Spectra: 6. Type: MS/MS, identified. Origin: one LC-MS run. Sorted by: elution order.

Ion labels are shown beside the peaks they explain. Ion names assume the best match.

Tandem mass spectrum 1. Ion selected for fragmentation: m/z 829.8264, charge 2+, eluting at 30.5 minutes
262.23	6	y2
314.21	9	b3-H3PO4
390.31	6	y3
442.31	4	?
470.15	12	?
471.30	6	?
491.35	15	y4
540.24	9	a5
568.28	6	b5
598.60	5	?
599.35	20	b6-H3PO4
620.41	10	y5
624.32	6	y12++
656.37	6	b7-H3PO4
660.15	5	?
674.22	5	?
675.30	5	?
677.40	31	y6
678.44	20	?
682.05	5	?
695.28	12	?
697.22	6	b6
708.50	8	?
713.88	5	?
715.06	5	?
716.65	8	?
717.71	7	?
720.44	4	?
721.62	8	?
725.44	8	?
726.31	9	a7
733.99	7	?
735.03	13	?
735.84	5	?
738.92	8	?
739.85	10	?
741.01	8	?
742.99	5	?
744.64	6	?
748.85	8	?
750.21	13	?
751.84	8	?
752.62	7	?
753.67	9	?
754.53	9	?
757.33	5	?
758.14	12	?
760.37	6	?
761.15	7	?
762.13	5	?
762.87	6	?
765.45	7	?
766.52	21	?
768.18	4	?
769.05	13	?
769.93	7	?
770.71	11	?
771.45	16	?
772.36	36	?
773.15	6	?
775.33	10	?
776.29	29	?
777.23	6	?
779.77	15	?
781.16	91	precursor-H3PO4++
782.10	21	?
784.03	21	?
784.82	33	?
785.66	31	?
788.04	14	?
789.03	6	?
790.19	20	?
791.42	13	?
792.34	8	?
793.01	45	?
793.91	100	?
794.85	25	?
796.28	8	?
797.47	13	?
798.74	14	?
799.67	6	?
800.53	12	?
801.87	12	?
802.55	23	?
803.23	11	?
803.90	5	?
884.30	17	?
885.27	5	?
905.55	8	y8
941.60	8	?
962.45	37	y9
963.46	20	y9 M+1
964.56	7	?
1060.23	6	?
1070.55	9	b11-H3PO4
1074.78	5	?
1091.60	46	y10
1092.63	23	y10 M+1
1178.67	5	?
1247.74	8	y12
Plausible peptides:
1. S(ph)EDGVEGDLGETQSR (confidence 99%)
Formula: C61H100N19O33P; Precursor mass error: -5.2 ppm; Share of listed intensity explained: 28%; Neutral mass: 1657.638 Da

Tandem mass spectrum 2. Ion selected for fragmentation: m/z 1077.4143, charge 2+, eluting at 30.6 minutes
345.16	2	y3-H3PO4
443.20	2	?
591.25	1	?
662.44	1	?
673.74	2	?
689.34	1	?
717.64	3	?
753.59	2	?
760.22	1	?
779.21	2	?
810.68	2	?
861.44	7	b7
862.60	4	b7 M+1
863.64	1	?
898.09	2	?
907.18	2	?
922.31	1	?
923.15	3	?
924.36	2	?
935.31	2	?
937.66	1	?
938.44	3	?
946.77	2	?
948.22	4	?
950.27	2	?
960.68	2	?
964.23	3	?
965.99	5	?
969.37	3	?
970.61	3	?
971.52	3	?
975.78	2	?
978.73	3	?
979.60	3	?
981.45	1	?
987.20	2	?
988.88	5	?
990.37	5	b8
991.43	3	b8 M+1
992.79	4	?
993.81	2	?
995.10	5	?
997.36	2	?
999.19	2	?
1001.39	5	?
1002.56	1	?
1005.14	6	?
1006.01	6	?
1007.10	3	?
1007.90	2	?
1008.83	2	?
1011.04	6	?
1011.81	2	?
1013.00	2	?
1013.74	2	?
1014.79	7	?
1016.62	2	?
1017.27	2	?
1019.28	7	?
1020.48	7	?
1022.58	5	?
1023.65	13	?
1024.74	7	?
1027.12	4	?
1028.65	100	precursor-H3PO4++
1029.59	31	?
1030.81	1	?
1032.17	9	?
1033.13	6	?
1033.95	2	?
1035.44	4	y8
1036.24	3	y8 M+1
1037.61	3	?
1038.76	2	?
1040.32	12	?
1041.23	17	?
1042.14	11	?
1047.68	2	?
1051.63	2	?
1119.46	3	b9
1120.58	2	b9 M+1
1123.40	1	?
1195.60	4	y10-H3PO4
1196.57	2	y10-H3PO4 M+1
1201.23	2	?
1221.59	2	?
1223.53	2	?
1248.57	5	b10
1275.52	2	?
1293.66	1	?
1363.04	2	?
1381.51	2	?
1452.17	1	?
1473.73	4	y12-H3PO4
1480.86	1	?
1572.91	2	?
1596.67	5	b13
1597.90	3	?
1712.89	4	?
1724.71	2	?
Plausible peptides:
1. (pyro)-QVTRDYDEEEQGYDS(ph)EK (confidence 99%)
Formula: C86H125N22O41P; Precursor mass error: +1.4 ppm; Share of listed intensity explained: 33%; Neutral mass: 2152.814 Da

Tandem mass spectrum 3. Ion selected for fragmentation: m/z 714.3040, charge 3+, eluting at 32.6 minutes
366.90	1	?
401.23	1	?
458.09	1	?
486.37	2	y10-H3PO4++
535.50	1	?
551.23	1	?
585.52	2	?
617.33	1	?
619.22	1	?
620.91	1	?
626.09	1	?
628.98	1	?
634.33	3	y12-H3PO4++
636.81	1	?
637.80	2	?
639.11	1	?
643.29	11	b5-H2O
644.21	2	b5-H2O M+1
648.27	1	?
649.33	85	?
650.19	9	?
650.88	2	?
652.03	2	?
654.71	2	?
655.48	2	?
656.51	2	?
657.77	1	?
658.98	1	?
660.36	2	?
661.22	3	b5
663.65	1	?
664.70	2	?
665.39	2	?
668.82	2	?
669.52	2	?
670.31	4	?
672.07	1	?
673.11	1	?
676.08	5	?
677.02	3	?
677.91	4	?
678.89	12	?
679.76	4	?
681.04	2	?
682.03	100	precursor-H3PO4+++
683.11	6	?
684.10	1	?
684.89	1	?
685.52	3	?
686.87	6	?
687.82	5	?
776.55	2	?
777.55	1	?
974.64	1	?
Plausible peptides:
1. REVLYDS(ph)EGLS(ph)GEERGGK (confidence 85%)
Formula: C82H135N25O38P2; Precursor mass error: +1.2 ppm; Share of listed intensity explained: 38%; Neutral mass: 2139.890 Da

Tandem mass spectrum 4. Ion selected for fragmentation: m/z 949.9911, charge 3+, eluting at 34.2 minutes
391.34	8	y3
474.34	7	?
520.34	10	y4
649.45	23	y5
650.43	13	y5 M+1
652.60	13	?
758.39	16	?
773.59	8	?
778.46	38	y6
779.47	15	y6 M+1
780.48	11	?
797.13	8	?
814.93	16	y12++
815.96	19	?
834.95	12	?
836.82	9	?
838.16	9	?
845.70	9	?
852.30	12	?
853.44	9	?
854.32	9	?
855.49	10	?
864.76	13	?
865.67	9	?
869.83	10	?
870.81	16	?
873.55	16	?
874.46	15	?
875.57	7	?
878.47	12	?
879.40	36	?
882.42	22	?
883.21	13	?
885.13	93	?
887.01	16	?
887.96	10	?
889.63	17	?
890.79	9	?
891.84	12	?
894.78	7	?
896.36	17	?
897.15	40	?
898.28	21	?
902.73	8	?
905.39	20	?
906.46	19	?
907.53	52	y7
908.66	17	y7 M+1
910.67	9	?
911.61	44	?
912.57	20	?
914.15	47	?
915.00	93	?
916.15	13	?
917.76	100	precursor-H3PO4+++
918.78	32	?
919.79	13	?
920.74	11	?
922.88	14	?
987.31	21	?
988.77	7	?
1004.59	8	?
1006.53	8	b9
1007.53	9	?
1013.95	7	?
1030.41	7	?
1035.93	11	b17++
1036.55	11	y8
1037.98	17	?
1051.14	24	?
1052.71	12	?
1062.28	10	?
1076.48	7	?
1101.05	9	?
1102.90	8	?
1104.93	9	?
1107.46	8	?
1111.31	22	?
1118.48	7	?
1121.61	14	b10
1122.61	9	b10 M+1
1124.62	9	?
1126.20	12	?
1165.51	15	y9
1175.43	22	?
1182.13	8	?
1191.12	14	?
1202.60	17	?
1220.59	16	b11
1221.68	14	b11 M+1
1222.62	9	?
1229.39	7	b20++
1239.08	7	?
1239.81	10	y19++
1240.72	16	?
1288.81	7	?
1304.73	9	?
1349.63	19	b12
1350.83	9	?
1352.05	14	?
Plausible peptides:
1. VSALEEDM(ox)DDVES(ph)S(ph)EEEEEEDEK (confidence 99%)
Formula: C105H164N24O62P2S; Precursor mass error: -3.5 ppm; Share of listed intensity explained: 25%; Neutral mass: 2846.951 Da

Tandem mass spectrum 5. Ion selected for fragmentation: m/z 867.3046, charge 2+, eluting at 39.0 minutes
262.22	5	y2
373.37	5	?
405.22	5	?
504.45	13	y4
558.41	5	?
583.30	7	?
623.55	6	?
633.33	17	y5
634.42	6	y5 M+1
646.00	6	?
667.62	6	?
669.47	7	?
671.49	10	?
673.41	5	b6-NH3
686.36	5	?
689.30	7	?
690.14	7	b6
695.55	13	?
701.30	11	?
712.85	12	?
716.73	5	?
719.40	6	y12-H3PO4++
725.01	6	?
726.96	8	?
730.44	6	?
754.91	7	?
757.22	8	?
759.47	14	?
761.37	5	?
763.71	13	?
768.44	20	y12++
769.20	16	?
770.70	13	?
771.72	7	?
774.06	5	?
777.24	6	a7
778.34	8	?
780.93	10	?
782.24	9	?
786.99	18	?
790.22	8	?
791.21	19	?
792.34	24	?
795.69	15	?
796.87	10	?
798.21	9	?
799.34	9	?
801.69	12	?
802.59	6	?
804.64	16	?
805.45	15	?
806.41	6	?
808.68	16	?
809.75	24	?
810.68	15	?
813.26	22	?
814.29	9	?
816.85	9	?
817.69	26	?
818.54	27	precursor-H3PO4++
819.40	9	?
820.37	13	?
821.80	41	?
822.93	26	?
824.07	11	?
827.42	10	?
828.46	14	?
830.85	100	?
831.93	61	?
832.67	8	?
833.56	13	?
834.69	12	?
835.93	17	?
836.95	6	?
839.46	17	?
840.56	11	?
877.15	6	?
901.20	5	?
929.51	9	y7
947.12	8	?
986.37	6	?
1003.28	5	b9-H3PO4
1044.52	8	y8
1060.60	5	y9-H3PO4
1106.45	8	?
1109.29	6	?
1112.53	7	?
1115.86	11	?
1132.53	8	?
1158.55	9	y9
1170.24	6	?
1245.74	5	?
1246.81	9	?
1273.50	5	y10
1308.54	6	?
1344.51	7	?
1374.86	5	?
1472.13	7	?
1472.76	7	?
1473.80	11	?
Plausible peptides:
1. (pyro)-QSFDDNDS(ph)EELEDK (confidence 99%)
Formula: C67H97N16O36P; Precursor mass error: -2.5 ppm; Share of listed intensity explained: 13%; Neutral mass: 1732.595 Da

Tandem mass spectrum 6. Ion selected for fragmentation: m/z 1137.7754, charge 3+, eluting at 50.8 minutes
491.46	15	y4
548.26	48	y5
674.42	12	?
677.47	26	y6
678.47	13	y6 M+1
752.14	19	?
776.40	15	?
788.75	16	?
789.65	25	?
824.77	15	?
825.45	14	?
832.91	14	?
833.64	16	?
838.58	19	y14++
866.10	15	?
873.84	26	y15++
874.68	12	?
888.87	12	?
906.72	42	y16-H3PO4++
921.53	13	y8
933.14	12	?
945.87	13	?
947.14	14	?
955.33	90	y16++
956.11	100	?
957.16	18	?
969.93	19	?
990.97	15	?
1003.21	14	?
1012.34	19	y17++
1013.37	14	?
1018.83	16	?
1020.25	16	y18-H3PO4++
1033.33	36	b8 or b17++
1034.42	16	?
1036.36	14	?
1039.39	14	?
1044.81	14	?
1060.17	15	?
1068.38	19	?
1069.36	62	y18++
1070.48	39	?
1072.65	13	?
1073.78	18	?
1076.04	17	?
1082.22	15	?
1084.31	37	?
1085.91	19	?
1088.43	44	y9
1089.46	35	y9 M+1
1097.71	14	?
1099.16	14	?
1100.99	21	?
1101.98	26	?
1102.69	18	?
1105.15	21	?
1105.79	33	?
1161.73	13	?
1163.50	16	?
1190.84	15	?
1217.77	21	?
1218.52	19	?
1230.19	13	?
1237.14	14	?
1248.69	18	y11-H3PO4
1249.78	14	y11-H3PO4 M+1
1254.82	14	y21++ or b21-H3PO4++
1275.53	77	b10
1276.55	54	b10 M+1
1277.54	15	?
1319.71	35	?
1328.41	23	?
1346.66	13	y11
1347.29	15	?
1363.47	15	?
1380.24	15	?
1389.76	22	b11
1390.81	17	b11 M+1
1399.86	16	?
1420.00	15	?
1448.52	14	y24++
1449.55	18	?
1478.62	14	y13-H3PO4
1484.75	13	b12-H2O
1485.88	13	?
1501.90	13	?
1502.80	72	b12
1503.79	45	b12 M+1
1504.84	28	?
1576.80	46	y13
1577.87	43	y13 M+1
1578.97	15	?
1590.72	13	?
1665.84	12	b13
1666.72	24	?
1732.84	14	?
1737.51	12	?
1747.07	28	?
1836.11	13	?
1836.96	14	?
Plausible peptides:
1. EEEEEEEEEINIYAVTEEES(ph)DEEGSQEK (confidence 98%)
Formula: C135H204N31O70P; Precursor mass error: -1.5 ppm; Share of listed intensity explained: 44%; Neutral mass: 3410.304 Da

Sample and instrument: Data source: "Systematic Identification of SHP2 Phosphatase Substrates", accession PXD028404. Source species: Homo sapiens. The study identifies direct substrates of the tyrosine phosphatase SHP2 (PTPN11) by combining three phosphoproteomic experiments in SHP2-knockout HEK293 cells re-expressing wild-type or substrate-trapping (C459S/D425A) SHP2 after EGF stimulation. The experiments are pull-down of the trapping mutant complex, global phosphotyrosine profiling, and an in vitro dephosphorylation assay of vanadate-released trapped substrates. DOK1 pull-downs were used for validation. Recorded for this sample: strain: HEK293 SHP2 knockout; material: cells; genotype: wild-type SHP2; treatment: EGF. Digest: trypsin. MS instrument: LTQ Orbitrap Velos | fragmentation: CID. The fragment scans are low resolution (about ±0.5 m/z).